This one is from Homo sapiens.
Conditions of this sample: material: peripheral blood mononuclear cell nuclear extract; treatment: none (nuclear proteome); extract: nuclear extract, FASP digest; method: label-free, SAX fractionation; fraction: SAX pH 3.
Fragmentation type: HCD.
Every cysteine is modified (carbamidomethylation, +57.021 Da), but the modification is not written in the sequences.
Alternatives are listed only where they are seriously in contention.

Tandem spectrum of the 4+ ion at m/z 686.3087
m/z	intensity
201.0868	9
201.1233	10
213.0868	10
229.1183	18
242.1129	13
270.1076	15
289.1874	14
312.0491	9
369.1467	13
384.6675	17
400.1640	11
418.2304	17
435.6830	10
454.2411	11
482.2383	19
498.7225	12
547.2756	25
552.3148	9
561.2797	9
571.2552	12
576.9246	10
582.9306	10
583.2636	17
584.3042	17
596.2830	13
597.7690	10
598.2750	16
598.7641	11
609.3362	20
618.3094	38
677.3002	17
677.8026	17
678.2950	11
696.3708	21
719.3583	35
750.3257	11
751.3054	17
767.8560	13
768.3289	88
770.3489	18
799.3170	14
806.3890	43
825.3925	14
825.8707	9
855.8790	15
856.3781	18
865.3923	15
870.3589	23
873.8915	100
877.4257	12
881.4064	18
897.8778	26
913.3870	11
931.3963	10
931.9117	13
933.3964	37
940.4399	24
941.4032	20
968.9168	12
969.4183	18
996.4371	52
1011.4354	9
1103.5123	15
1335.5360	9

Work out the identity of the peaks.
y3 (289.19); y4 (418.23); y5 (547.28); y6 (618.31); y7 (719.36); y8 (806.39); y9 (877.43); y15^2+ (767.86); y17^2+ (873.89); y17^3+ (582.93); y18^2+ (931.40); b4 (369.15); b5 (482.24); b6 (596.28); b8 (768.33); b8^2+ (384.67); b9 (881.41); b10 (996.44); b10^2+ (498.72); b17^2+ (897.88); b18^2+ (933.40); b19^2+ (968.92); y2-17 (201.12); b8-18 (750.33); b8-17 (751.31); a5 (454.24); internal-AE (201.09); internal-DP (213.09); internal-DL (229.12); y17^3+ iso1 (583.26); b19^2+ iso1 (969.42)

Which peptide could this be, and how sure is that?
SGSHLNGDLDPDDREEGAASTAEEAAK (firm)